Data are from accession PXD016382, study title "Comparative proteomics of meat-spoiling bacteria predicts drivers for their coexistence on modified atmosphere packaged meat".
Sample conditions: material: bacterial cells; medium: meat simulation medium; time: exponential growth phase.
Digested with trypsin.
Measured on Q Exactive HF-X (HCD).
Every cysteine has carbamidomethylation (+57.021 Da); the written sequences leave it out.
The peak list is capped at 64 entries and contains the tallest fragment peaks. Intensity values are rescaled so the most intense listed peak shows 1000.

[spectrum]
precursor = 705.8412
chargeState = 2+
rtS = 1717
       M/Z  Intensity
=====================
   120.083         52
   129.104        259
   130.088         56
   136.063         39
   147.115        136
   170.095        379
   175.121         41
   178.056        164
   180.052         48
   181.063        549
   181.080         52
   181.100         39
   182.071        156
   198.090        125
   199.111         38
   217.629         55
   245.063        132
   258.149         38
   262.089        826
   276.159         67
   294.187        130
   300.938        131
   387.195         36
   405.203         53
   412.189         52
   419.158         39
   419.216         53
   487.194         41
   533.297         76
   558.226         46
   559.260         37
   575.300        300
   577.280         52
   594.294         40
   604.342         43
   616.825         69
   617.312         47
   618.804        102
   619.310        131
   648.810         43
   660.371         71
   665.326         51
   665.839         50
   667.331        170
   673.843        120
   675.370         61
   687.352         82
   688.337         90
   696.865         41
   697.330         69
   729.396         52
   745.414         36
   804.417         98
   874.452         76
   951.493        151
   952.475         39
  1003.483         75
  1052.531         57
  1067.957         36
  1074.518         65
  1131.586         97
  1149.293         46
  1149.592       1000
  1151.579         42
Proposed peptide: NM(+15.99)PTFEAAKEEK
P(correct): 99%
Theoretical neutral mass: 1409.6497 Da
Share of listed intensity explained: 54%
Backbone bonds with an ion: 11 of 11
Source protein: Tyrosine--tRNA ligase (tyrS, A0A2R8A3N8)
Species: Carnobacterium divergens
Neutral mass: 1409.668 Da
Assignments:
ion	m/z
imm F	120.083
y(1)-H2O	129.104
y(1)-NH3	130.088
y(1)	147.115
int. PT-H2O	181.100
b(2)-CH4SO	198.090
int. PT	199.111
b(2)-NH3	245.063
y(2)-H2O	258.149
b(2)	262.089
y(2)	276.159
y(3)-H2O	387.195
y(3)	405.203
y(4)	533.297
b(10)-H2O++	559.260
y(10)++	575.300
y(5)	604.342
y(11)++	648.810
parent-CH4SO++	673.843
y(6)	675.370
parent-NH3++	697.330
y(7)	804.417
y(8)	951.493
y(9)	1052.531
y(10)-H2O	1131.586
y(10)	1149.592